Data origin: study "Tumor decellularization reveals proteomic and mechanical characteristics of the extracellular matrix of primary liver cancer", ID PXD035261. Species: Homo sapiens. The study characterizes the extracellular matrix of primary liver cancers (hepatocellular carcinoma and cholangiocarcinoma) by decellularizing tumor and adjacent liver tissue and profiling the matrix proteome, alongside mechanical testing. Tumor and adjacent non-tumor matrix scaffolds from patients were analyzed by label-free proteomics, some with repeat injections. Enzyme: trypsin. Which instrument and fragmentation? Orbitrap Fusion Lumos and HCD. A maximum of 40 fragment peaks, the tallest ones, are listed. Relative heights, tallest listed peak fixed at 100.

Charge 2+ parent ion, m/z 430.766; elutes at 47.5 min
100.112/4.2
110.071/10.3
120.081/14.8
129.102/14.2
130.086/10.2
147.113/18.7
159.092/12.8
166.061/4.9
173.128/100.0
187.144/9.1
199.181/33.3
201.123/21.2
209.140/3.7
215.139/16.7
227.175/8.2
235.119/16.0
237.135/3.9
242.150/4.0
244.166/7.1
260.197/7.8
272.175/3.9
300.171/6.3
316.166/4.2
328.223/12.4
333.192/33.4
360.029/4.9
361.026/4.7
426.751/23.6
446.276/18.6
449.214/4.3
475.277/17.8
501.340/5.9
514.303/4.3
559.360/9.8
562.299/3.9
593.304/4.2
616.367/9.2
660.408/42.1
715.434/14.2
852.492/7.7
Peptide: SLTLLWK
Estimated probability: 99%
Modified residues: none; Elemental formula: C42H69N9O10; Calculated mass: 859.5167 Da; Share of listed intensity explained: 68%; Bonds covered: 5 of 6; Precursor neutral mass: 859.517 Da; Termini: one end was not made by the enzyme; Residues the ladder does not order: S1-L2
Assignments: 129.102 = y1-18; 130.086 = y1-17; 147.113 = y1; 159.092 = immonium W; 173.128 = a2; 187.144 = internal-LT-28; 199.181 = internal-LL-28; 201.123 = b2; 215.139 = internal-LT; 227.175 = internal-LL; 272.175 = internal-LW-28; 300.171 = internal-LW; 316.166 = y2-17; 328.223 = internal-LTL; 333.192 = y2; 446.276 = y3; 514.303 = internal-TLLW; 559.360 = y4; 660.408 = y5